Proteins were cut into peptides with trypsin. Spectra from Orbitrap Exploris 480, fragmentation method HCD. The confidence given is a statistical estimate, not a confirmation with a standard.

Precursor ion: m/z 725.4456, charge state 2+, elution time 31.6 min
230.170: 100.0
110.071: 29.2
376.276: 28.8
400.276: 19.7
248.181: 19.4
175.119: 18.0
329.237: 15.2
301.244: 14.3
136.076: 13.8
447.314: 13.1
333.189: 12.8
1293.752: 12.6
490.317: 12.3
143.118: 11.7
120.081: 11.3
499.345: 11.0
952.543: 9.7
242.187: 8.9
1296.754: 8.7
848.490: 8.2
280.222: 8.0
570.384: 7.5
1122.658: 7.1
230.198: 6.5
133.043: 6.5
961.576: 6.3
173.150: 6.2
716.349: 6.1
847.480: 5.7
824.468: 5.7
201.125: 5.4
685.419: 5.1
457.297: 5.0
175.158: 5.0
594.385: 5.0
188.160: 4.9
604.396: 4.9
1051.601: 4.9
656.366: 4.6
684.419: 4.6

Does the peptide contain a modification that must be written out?
Yes, the peptide is modified: a TMT 6/10/11-plex tag on the N-terminus and a TMT 6/10/11-plex tag on K9.

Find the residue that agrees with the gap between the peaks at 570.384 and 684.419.
Delta = 114.035; match: asparagine (N) (residue mass 114.043).

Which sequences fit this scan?
  (+229.16)-VAVANYINK(+229.16) [near certain, 99%]

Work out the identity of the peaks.
136.076: imm. Y
230.170: cleaved tag
301.244: a1
329.237: b1
376.276: y1
400.276: b2
490.317: y2
499.345: b3
570.384: b4
684.419: b5
847.480: b6

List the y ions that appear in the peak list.
y1 and y2.

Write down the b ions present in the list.
b1, b2, b3, b4, b5 and b6.